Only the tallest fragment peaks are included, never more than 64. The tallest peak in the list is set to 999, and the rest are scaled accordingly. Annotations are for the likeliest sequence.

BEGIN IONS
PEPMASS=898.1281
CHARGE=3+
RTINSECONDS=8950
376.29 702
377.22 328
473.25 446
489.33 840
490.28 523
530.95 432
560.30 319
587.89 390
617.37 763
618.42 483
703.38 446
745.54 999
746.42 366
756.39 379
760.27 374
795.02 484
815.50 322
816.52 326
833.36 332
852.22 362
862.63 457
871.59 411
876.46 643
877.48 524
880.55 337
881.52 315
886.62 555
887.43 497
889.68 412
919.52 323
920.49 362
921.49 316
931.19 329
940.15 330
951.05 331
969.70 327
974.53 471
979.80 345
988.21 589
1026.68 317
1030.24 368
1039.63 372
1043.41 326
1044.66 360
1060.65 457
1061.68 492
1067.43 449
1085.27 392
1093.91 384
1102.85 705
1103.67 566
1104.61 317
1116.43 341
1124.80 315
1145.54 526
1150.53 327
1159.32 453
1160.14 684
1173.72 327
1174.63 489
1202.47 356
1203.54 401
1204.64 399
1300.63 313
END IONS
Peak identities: y1 376.29, y2 489.33, y3 560.30, y4 617.37, y5 or y12^2+ 745.54, y13^2+ 795.02, y6 816.52, b20^2+ 974.53, y17^2+ 988.21, y8 1060.65, b23^2+ 1102.85, y9 1174.63, b13 1203.54
Best candidate: VSNGAGTMSVSLVADENPFAQGALK(+229.16), probability 99%
Modifications: a TMT 6/10/11-plex tag on K25
Calculated monoisotopic mass: 2691.3741 Da
Explained intensity: 27%
Protein: Gelsolin (GSN, P06396)
Residues: 303-327
Species: Homo sapiens
Residues the ladder does not order: V1-M8, S9-L12, A14-E16, P18-F19

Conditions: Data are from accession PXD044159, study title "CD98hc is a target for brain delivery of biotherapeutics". Sample source (organism): Homo sapiens. Digestion protease: trypsin. Recorded with CID fragmentation (instrument: Orbitrap Fusion). Fragment tolerance: 0.5 m/z.